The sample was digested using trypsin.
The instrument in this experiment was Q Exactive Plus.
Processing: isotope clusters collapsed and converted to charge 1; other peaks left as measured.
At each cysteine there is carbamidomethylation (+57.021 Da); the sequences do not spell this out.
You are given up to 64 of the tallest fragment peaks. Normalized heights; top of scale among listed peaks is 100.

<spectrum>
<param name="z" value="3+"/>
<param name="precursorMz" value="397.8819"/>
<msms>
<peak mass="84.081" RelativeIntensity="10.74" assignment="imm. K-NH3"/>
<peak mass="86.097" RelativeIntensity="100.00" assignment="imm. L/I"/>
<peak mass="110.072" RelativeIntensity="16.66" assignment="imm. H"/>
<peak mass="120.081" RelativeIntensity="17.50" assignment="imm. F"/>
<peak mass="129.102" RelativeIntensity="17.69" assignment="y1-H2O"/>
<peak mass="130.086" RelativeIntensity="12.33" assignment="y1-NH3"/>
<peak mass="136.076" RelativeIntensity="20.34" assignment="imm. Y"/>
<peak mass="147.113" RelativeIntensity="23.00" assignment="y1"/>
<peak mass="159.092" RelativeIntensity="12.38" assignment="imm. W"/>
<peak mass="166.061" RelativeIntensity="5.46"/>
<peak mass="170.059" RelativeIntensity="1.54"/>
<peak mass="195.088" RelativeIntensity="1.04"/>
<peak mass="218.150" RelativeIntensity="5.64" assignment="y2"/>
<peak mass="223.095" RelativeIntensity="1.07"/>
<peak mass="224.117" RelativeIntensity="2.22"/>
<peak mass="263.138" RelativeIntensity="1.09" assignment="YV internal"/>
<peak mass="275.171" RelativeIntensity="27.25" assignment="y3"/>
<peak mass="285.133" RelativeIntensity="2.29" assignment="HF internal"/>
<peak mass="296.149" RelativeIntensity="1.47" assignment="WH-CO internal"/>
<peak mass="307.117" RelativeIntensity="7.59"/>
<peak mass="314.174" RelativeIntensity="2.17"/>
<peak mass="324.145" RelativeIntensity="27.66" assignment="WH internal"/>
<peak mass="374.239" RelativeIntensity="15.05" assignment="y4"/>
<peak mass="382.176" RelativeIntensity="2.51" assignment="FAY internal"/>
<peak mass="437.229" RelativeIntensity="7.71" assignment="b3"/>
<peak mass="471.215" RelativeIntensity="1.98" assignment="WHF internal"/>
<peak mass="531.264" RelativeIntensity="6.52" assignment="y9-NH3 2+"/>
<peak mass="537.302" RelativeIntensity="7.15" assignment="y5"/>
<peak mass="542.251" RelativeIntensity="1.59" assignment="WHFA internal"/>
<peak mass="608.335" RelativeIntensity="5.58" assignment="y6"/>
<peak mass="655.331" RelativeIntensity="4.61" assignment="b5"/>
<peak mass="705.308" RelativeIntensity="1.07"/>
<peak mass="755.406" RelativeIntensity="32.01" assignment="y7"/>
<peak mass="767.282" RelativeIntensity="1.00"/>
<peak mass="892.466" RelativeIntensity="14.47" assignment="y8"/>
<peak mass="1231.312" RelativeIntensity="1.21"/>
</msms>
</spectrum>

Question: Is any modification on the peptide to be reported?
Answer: Negative.

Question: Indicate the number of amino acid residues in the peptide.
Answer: It has 10 residues.

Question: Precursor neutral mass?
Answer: That works out to 1190.624 Da: (m/z − 1.00728) × 3.

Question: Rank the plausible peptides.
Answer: IWHFAYVGAK
How sure: confident

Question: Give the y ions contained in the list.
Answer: y1, y2, y3, y4, y5, y6, y7 and y8.

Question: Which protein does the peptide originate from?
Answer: Putative acetyltransferase (NVIE_007620, A0A060HN42), residues 30 to 39.